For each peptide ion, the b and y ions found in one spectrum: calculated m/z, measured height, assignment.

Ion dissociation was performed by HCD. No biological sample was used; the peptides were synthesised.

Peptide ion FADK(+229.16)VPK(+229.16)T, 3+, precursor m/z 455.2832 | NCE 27
120.066 1 y1
219.113 8 b2
287.692 9 y3^2+
334.140 6 b3
346.202 25 b4^2+
395.737 2 b5^2+
477.323 5 y2
515.855 2 y5^2+
573.368 11 y6^2+
574.376 100 y3
608.887 2 y7^2+
673.445 3 y4
691.398 11 b4
790.466 5 b5

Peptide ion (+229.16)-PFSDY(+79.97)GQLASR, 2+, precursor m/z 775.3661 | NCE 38
175.119 76 y1
262.151 41 y2
327.223 5 b1
333.188 37 y3
474.291 47 b2
561.323 19 b3
574.331 6 y5
631.352 15 y6
676.350 100 b4
874.382 70 y7
919.380 21 b5
976.401 17 b6
989.409 12 y8
1076.441 36 y9
1104.460 57 b7
1217.544 14 b8
1223.509 13 y10
1288.581 10 b9

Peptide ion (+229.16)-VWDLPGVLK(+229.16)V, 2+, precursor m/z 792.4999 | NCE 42
329.239 45 b1
475.344 22 y2
515.318 10 b2
588.428 14 y3
630.345 100 b3
687.497 5 y4
733.960 2 b9^2+
743.429 16 b4
841.571 39 y6
897.503 6 b6
954.655 11 y7
996.572 6 b7
1069.682 4 y8
1255.761 3 y9

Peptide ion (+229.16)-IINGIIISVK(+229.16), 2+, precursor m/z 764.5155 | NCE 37
343.254 96 b1
376.276 60 y1
456.338 54 b2
475.344 25 y2
562.376 63 y3
675.460 36 y4
740.487 3 b5
788.544 23 y5
853.571 4 b6
901.628 7 y6
958.650 100 y7
1053.687 1 b8
1072.693 4 y8
1185.777 3 y9